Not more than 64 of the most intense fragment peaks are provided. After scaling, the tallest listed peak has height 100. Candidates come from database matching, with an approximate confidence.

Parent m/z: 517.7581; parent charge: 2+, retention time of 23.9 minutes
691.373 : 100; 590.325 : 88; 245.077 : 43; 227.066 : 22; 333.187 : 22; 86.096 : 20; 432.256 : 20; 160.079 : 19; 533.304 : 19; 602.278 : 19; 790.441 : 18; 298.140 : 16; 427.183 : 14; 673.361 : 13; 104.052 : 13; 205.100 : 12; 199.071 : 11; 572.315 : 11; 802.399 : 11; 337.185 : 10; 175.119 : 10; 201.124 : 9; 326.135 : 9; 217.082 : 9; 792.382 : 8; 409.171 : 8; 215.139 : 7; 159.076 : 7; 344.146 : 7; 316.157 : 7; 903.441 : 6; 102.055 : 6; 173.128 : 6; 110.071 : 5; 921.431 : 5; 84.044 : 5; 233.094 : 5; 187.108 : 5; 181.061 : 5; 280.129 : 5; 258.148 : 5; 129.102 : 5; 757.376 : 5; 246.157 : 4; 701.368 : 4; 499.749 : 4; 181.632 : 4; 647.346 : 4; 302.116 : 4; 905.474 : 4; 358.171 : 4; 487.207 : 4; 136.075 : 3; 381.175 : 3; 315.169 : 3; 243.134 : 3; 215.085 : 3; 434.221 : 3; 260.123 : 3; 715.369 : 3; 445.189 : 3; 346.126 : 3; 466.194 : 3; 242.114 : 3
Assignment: EDVTGTVSAR
Probability: 99%
Molecular formula: C41H71N13O18 | Error: -2.3 ppm | Backbone bonds with an ion: 9 of 9 | Precursor neutral mass: 1033.502 Da | Order not fixed by the main ion series: none
Peak labels: 84.044 (imm(E-H2O)) | 102.055 (a1) | 159.076 (int. TG) | 173.128 (int. VT-CO) | 175.119 (y1) | 187.108 (int. VS) | 201.124 (int. VT) | 217.082 (a2) | 227.066 (b2-H2O) | 242.114 (int. TGT-H2O) | 245.077 (b2) | 246.157 (y2) | 258.148 (y5-H2O++) | 260.123 (int. TGT) | 326.135 (b3-H2O) | 333.187 (y3) | 337.185 (y7-H2O++) | 344.146 (b3) | 427.183 (b4-H2O) | 432.256 (y4) | 445.189 (b4) | 533.304 (y5) | 572.315 (y6-H2O) | 590.325 (y6) | 673.361 (y7-H2O) | 691.373 (y7) | 790.441 (y8) | 905.474 (y9)

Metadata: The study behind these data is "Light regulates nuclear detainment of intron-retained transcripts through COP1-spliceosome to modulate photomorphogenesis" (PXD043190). Biological source: Arabidopsis thaliana. The study asks how light and the E3 ligase COP1 control intron retention and nuclear detainment of intron-retained transcripts through the spliceosome during Arabidopsis seedling photomorphogenesis. For this proteomics part, tagged dominant cop1-6 suppressor proteins (DCS1–DCS6) were immunoprecipitated from overexpression lines, and co-purified proteins were identified to define the DCS interactomes and their links to the spliceosome. Sample conditions: genotype: DCS1 overexpression (YFP tag); treatment: immunoprecipitation bait DCS1 (YFP tag). Digestion was done with trypsin. Instrument: Orbitrap Fusion, HCD.